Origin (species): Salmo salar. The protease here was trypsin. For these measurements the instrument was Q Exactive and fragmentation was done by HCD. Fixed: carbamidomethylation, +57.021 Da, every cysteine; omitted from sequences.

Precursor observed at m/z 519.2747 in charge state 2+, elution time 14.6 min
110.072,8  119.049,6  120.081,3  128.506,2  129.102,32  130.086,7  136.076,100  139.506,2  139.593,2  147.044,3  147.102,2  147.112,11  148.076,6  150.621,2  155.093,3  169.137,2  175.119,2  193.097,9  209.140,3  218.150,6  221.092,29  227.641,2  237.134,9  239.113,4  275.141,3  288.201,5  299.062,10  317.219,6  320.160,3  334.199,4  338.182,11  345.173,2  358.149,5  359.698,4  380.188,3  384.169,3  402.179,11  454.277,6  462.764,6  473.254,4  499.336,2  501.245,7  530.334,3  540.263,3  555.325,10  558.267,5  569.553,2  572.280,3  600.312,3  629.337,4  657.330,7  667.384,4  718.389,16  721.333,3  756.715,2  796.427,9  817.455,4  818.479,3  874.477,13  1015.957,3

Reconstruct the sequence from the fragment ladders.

For the precursor at m/z 519.2747 in charge state 2+, the neutral mass is 1036.535 Da.

y ions in order from the C-terminus, measured from water plus a proton (19.018):
y1 147.112: +128.094 = K
y2 218.150: +71.038 = A
y3 317.219: +99.069 = V
y4 454.277: +137.058 = H
y5 555.325: +101.048 = T
y6 718.389: +163.064 = Y
y7 817.455: +99.066 = V
y8 874.477: +57.022 = G
Step from the final y ion to the whole peptide (MH+): 163.07 = Y

We read the b series from the N-terminus, starting from a proton (1.007):
b2 221.092: +220.085 = a gap, perhaps G + Y
b3 320.160: +99.068 = V
b? 721.333: +401.173 = residues not identified by this step
From: last b ion; to: whole peptide (MH+ - H2O); difference: 298.20 = residues not identified by this step

Assigned peptide YGVYTHVAK, theoretical mass 1036.534 Da.

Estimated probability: 99%
Fragment annotation: 110.072 H immonium | 129.102 y1-H2O+ | 130.086 y1-NH3+ | 136.076 Y immonium | 147.112 y1+ | 193.097 a2+ | 209.140 internal-HV-CO | 218.150 y2+ | 221.092 b2+ | 227.641 y4++ | 237.134 internal-HV | 239.113 internal-TH | 317.219 y3+ | 320.160 b3+ | 338.182 internal-THV | 359.698 y6++ | 384.169 internal-YTH-H2O | 402.179 internal-YTH | 454.277 y4+ | 501.245 internal-VYTH | 555.325 y5+ | 718.389 y6+ | 721.333 b6+ | 817.455 y7+ | 874.477 y8+